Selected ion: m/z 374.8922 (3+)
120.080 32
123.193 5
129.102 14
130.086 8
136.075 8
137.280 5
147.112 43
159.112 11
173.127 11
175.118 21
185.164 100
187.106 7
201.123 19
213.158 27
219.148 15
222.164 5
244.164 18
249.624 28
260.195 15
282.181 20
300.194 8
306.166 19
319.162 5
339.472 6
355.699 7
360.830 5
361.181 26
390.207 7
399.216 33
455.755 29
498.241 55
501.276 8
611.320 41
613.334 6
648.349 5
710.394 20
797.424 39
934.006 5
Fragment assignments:
159.112  int. SV-CO
173.127  int. LS-CO
175.118  y1+
185.164  a2+
187.106  int. SV
201.123  int. LS
213.158  b2+
249.624  y4++
306.166  y5++
355.699  y6++
361.181  y3+
390.207  y7-H2O++
399.216  y7++
455.755  y8++
498.241  y4+
611.320  y5+
710.394  y6+
797.424  y7+
Ranking:
1) LVLSVLHGER, 0.99
Modified residues: none
Calculated mass: 1121.6557 Da
Precursor error: -0.8 ppm
Share of listed intensity explained: 68%
Observed mass: 1121.655 Da
Residues whose order the peaks leave open: L1-V2, G8-E9

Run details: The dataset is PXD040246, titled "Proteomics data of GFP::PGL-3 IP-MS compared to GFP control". Organism of origin: Caenorhabditis elegans. For digestion, trypsin was used. Spectra were acquired by HCD fragmentation; the instrument was Orbitrap Exploris 480.